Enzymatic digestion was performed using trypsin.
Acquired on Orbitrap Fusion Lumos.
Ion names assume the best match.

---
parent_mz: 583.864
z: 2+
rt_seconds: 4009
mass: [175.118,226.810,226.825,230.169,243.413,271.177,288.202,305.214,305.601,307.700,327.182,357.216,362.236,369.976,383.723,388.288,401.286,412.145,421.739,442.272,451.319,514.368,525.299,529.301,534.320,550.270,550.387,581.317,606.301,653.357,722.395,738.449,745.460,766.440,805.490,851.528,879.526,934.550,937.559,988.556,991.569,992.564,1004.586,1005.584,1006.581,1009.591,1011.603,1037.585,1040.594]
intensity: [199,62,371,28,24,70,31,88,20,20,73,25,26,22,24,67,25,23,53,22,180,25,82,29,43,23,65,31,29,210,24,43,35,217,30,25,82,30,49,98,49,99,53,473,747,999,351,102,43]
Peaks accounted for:
766.440	b4+
653.357	b3+
175.118	y1+
305.214	whole tag
879.526	b5+
525.299	b2+
271.177	y2-NH3+
738.449	a4+
288.202	y2+
805.490	y6+
362.236	b1+
851.528	a5+
401.286	y3+
514.368	y4+
Best match: [TMTpro]-GYQLILR (almost certain)
Modified residues: a TMTpro tag on the N-terminus
Elemental formula: C48[13C]7H92N12[15N]2O13
Share of listed intensity explained: 21%
Bonds covered: 6 of 6